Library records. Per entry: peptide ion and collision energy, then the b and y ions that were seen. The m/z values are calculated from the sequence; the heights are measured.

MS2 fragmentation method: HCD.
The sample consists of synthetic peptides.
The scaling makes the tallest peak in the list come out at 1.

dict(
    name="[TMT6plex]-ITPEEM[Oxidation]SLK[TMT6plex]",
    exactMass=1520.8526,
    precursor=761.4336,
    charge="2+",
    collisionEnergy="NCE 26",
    mz=np.array([343.254,376.276,444.302,489.360,539.786,576.392,590.310,670.397,723.427,799.440,852.470,1033.507,1078.565,1146.591,1179.613]),
    int=np.array([0.83,0.42,1.00,0.13,0.11,0.14,0.15,0.14,0.13,0.19,0.08,0.05,0.67,0.11,0.45]),
    ann=["b1","y1","b2","y2","y7++","y3","y8++","b4","y4","b5","y5","b7","y7","b8","y8"]
)

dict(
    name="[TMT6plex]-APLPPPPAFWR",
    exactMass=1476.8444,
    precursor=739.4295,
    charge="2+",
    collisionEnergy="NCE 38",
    mz=np.array([175.119,301.207,338.682,361.198,387.208,398.260,435.735,484.261,508.267,511.344,608.397,676.357,773.409,870.462,967.515,970.592,1080.599,1117.661,1177.652,1303.740]),
    int=np.array([0.14,1.00,0.02,0.03,0.11,0.23,0.14,0.19,0.02,0.60,0.04,0.06,0.12,0.17,0.46,0.02,0.03,0.02,0.42,0.01]),
    ann=["y1","b1","y5++","y2","y6++","b2","y7++","y8++","y3","b3","b4","y5","y6","y7","y8","b8","y9","b9","y10","b10"]
)

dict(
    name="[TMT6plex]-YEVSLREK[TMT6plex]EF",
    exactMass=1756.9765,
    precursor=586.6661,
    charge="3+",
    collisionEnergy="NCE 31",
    mz=np.array([166.086,393.234,469.269,489.285,522.276,525.811,553.806,569.327,618.861,621.345,652.387,683.382,708.377,781.429,821.461]),
    int=np.array([0.10,0.21,0.05,0.32,0.85,0.11,0.12,0.08,1.00,0.50,0.40,0.44,0.73,0.60,0.18]),
    ann=["y1","b1","y5++","b6++","b2","y6++","b7++","y7++","y8++","b3","y3","y9++","b4","y4","b5"]
)

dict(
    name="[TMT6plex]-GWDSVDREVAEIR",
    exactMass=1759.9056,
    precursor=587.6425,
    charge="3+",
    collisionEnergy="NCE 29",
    mz=np.array([175.119,288.203,436.751,488.283,523.267,587.315,588.298,637.322,672.841,675.330,716.394,737.362,737.868,774.398,793.904,889.425]),
    int=np.array([0.07,0.38,0.13,0.02,0.02,0.84,1.00,0.03,0.05,0.03,0.02,0.79,0.30,0.02,0.08,0.05]),
    ann=["y1","y2","y7++","y4","b7++","y10++","b3","b9++","b10++","b4","y6","b11++","y12++","b5","b12++","b6"]
)

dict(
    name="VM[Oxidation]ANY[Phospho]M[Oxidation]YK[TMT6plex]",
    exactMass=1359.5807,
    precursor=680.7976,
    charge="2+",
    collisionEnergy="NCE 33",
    mz=np.array([247.111,318.148,376.276,432.191,465.206,522.227,539.339,557.746,631.263,675.221,686.374,929.404,1043.447,1114.484]),
    int=np.array([1.00,0.43,0.98,0.15,0.08,0.30,0.95,0.36,0.20,0.14,0.51,0.34,0.36,0.67]),
    ann=["b2","b3","y1","b4","y4++","y5++","y2","y6++","y7++","b5","y3","y4","y5","y6"]
)

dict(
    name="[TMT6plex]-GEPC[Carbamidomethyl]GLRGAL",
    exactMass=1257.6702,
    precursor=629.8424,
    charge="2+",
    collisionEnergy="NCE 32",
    mz=np.array([132.102,203.139,260.160,287.192,416.234,500.266,513.287,528.777,564.295,586.367,673.318,730.339,746.398,843.451,972.493]),
    int=np.array([0.11,0.05,0.05,0.12,1.00,0.59,0.03,0.09,0.19,0.08,0.13,0.30,0.02,0.82,0.06]),
    ann=["y1","y2","y3","b1","b2","b7++","b3","b8++","b9++","y6","b4","b5","y7","y8","y9"]
)

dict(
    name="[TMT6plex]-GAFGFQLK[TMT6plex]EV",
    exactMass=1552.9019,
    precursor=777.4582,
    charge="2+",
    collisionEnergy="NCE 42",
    mz=np.array([287.192,358.229,505.297,562.319,604.387,654.397,709.387,717.471,718.919,837.446,845.529,950.530,992.598,1049.619,1196.688]),
    int=np.array([0.55,0.87,0.48,0.72,0.50,0.23,0.67,0.39,0.18,1.00,0.21,0.37,0.11,0.12,0.15]),
    ann=["b1","b2","b3","b4","y3","b8++","b5","y4","b9++","b6","y5","b7","y6","y7","y8"]
)

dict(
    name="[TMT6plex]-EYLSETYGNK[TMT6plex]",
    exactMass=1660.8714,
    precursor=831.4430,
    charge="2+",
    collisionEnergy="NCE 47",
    mz=np.array([359.213,376.276,490.319,522.276,547.340,635.360,710.403,722.392,811.451,851.435,952.482]),
    int=np.array([1.00,0.12,0.04,0.48,0.09,0.18,0.04,0.13,0.02,0.07,0.03]),
    ann=["b1","y1","y2","b2","y3","b3","y4","b4","y5","b5","b6"]
)

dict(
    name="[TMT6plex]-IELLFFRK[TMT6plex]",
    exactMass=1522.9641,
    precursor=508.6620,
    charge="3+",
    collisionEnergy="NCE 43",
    mz=np.array([266.692,340.226,343.254,376.276,413.760,470.303,472.297,526.845,532.377,574.855,585.381,591.366,679.445,698.465,826.514,845.533,939.598,992.602,1052.682,1181.724]),
    int=np.array([0.03,0.06,0.28,0.64,0.06,0.05,0.94,0.27,0.03,0.05,1.00,0.22,0.02,0.61,0.06,0.15,0.03,0.04,0.02,0.04]),
    ann=["y2++","y3++","b1","y1","y4++","y5++","b2","y6++","y2","b7++","b3","y7++","y3","b4","y4","b5","y5","b6","y6","y7"]
)

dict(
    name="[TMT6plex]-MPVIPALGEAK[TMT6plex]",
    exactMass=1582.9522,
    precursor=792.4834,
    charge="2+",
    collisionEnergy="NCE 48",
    mz=np.array([361.211,376.276,447.313,458.263,557.332,576.355,633.377,670.416,746.461,817.498,914.551,1027.635]),
    int=np.array([1.00,0.25,0.26,0.31,0.28,0.05,0.14,0.06,0.07,0.04,0.12,0.01]),
    ann=["b1","y1","y2","b2","b3","y3","y4","b4","y5","y6","y7","y8"]
)

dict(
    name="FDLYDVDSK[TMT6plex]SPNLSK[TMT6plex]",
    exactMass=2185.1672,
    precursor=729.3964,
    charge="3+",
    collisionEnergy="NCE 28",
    mz=np.array([263.103,376.187,376.276,394.247,437.763,463.308,539.250,576.392,616.392,654.277,659.908,690.435,700.351,717.422,753.345,766.956,787.488,824.470,874.520,906.001,962.543,1020.057,1399.694]),
    int=np.array([0.29,0.35,0.29,0.29,0.03,0.37,0.03,0.15,0.12,0.12,0.49,0.12,0.07,1.00,0.04,0.46,0.55,0.79,0.21,0.36,0.10,0.03,0.04]),
    ann=["b2","b3","y1","y5++","y6++","y2","b4","y3","y7++","b5","y8++","y4","b10++","y9++","b6","y10++","y5","y11++","y6","y12++","y13++","y14++","b10"]
)

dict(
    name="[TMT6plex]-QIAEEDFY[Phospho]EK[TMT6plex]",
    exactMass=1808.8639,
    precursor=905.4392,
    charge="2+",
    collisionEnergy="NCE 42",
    mz=np.array([358.229,376.276,471.313,505.318,542.350,671.393,748.348,800.435,895.416,915.462,1010.443,1062.531,1339.566]),
    int=np.array([1.00,0.32,0.33,0.13,0.20,0.14,0.04,0.06,0.08,0.17,0.02,0.03,0.01]),
    ann=["b1","y1","b2","y2","b3","b4","y3","b5","y4","b6","y5","b7","y8"]
)

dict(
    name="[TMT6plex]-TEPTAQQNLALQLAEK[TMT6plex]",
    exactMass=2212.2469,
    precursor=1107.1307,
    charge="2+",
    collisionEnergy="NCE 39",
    mz=np.array([331.218,376.276,460.260,505.318,557.313,576.355,658.361,689.440,729.398,817.498,857.457,930.582,985.515,1001.619,1099.558,1114.703,1212.642,1228.746,1283.679,1356.805,1396.763,1484.863,1524.822,1555.901,1637.906,1754.001,1837.986]),
    int=np.array([0.39,0.64,1.00,0.36,0.07,0.47,0.24,0.37,0.28,0.27,0.28,0.28,0.18,0.24,0.27,0.12,0.18,0.12,0.19,0.07,0.10,0.03,0.06,0.03,0.02,0.04,0.01]),
    ann=["b1","y1","b2","y2","b3","y3","b4","y4","b5","y5","b6","y6","b7","y7","b8","y8","b9","y9","b10","y10","b11","y11","b12","y12","b13","y14","b15"]
)